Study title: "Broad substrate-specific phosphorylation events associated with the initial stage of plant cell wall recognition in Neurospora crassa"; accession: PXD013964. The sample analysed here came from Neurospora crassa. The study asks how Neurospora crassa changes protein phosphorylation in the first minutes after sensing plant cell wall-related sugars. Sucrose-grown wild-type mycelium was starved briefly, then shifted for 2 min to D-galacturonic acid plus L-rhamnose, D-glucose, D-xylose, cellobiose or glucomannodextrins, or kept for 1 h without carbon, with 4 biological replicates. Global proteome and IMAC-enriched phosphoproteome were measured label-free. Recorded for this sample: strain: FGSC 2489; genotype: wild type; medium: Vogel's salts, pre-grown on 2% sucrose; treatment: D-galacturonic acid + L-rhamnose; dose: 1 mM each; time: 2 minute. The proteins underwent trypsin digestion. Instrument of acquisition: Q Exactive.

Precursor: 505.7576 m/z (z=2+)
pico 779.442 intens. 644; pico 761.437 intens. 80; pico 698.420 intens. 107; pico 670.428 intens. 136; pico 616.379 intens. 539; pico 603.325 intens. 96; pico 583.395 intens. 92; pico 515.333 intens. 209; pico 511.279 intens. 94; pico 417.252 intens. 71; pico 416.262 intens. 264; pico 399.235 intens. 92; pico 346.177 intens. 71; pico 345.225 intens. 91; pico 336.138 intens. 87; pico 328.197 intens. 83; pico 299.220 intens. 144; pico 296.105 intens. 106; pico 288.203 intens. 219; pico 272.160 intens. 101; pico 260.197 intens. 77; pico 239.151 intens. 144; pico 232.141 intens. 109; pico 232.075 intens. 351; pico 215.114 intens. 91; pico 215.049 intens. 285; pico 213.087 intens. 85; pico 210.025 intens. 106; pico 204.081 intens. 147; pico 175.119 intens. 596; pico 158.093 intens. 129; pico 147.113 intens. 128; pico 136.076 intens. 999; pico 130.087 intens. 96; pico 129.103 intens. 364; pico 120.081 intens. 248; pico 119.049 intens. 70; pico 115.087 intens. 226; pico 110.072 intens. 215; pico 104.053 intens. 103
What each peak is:
| m/z | ion |
|---|---|
| 175.119 | y1 +R |
| 232.141 | y2 +G |
| 345.225 | y3 +L |
| 416.262 | y4 +A |
| 515.333 | y5 +V |
| 616.379 | y6 +T |
| 779.442 | y7 +Y |
| 232.075 | b2 +AC(+57.02) |
| 158.093 | y1-17 |
| 215.114 | y2-17 |
| 328.197 | y3-17 |
| 399.235 | y4-17 |
| 761.437 | y7-18 |
| 204.081 | a2 |
| 272.160 | int. TVA |
| 136.076 | imm Y |
Peptide candidates:
1. AC(+57.02)YTVALGR - 99%
Molecular formula: C43H71N13O13S
Share of listed intensity explained: 57%
Protein: Annexin ANXC4 (NCU02139, Q7SE37)
Organism: Neurospora crassa
Precursor neutral mass: 1009.501 Da
Residues whose order the peaks leave open: A1-C2